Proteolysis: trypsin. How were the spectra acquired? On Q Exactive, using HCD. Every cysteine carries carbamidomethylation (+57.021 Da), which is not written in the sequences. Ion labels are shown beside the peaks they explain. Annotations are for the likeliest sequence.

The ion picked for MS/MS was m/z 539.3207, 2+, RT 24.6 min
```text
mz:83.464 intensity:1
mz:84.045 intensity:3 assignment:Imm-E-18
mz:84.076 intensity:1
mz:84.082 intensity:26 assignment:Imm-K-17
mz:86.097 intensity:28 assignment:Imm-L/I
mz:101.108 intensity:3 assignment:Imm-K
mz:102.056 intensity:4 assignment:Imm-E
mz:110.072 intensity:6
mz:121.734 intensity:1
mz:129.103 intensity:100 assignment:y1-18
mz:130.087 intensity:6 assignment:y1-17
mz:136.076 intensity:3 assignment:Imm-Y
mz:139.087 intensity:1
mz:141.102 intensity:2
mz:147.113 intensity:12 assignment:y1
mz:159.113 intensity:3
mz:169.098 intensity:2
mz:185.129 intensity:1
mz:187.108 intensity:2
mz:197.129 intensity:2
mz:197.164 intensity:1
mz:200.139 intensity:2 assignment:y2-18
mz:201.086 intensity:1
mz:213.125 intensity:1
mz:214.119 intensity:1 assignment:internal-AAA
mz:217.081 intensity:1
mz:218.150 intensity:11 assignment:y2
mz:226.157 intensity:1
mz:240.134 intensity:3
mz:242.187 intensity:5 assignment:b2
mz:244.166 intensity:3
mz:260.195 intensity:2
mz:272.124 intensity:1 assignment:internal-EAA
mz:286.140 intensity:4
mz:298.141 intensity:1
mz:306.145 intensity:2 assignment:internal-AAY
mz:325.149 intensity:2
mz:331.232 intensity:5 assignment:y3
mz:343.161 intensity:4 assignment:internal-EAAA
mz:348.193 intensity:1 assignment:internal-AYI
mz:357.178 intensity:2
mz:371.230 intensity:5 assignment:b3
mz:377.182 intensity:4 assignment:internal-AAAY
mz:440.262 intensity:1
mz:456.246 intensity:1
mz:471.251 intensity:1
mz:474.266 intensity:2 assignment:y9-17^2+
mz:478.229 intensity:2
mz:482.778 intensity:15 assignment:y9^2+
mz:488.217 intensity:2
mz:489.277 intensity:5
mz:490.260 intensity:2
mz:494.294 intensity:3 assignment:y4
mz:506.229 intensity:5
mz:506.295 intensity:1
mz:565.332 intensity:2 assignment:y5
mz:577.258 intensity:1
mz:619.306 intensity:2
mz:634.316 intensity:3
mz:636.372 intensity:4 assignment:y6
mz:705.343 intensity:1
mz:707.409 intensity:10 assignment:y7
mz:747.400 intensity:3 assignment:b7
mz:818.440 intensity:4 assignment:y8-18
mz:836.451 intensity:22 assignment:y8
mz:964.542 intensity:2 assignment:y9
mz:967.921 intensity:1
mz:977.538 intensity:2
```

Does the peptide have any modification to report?
No modifications to list.

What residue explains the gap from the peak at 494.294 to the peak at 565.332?
Observed 71.038, residue mass 71.037, matched to alanine (A).

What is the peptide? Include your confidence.
IKEAAAYIAK (0.99)